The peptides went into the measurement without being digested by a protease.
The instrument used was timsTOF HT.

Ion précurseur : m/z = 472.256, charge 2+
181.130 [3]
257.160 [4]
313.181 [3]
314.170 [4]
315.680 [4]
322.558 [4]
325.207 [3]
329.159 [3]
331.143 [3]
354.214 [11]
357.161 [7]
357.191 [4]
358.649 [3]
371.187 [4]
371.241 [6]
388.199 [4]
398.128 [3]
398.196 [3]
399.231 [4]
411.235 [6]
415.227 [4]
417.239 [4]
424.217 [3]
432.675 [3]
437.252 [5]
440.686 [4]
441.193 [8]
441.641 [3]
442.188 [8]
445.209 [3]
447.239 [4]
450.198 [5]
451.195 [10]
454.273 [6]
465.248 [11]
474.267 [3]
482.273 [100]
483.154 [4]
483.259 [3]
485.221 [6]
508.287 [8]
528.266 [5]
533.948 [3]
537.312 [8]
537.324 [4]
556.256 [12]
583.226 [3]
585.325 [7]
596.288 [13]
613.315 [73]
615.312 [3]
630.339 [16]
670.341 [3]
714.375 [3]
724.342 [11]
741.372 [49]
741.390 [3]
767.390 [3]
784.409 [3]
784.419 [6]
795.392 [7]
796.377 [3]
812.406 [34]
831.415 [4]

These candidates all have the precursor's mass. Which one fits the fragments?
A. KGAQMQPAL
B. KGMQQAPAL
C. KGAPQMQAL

C = KGAPQMQAL.

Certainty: confident
Marked peaks:
| m/z | ion |
|---|---|
| 482.273 | b5 |
| 613.315 | b6 |
| 741.372 | b7 |
| 812.406 | b8 |
| 596.288 | b6-NH3 |
| 556.256 | int(PQMQA) |
| 354.214 | b4 |
| 724.342 | b7-NH3 |
| 465.248 | b5-NH3 |
| 795.392 | b8-NH3 |
| 357.161 | int(PQM) |
| 485.221 | int(PQMQ) |
| 371.187 | b7++ |
| 257.160 | b3 |
| 314.170 | y3-NH3 |
| 398.196 | b8-NH3++ |
| 784.409 | a8 |
| 445.209 | y4-NH3 |
| 331.143 | int(MQA) |